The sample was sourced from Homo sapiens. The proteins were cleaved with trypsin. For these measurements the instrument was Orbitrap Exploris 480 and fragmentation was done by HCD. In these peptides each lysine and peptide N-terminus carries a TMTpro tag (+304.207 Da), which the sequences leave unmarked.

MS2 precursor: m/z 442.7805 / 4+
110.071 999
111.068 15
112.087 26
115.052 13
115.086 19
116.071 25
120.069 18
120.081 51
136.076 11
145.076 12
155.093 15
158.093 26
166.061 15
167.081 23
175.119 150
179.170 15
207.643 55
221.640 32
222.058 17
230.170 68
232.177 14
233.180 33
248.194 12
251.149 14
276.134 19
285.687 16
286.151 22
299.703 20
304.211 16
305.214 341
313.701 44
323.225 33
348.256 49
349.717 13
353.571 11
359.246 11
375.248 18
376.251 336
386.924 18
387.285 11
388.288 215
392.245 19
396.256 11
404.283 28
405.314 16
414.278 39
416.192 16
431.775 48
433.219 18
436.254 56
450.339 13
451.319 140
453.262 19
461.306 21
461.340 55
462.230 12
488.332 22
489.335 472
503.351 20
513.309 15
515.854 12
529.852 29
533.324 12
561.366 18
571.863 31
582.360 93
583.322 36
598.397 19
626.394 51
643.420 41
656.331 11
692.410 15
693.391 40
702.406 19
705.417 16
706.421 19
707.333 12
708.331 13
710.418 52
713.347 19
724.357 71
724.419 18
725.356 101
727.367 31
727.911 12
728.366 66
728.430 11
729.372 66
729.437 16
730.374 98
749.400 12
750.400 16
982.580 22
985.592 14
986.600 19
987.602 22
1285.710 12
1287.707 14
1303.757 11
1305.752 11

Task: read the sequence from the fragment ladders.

The precursor's neutral mass is 1767.093 Da, given m/z 442.7805 and charge 4+.

Reading the y ions from the C-terminus, with water plus a proton (19.018) as the start:
y1 451.319: +432.301 = K(+304.21)
y2 582.360: +131.041 = M
y3 710.418: +128.058 = Q
Remaining mass between the last y ion and MH+: 1057.68 = an unassigned stretch

b series from the N-terminal end, starting value H+ (1.007):
b1 376.251: +375.244 = A with the terminal +304.21
b2 489.335: +113.084 = L/I
b3 626.394: +137.059 = H

The complement of y 710.418 lies 432.30 from b 626.394: K(+304.21)

The peptide matched here is ALHKQMK; its mass is calculated as 1767.101 Da. The steps do not tell L from I, so the letters chosen there are not shown by the ladders.

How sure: 99%
Fragment ions:
* 110.071 = imm(H)
* 251.149 = LH internal
* 305.214 = whole tag
* 313.701 = b(3)^2
* 348.256 = a(1)
* 353.571 = b(4)^3
* 376.251 = b(1)
* 396.256 = b(5)^3
* 451.319 = y(1)
* 461.340 = a(2)
* 489.335 = b(2)
* 529.852 = b(4)^2
* 561.366 = KQ internal
* 571.863 = y(4)^2
* 582.360 = y(2)
* 598.397 = a(3)
* 626.394 = b(3)
* 692.410 = y(3)-18
* 693.391 = y(3)-17
* 710.418 = y(3)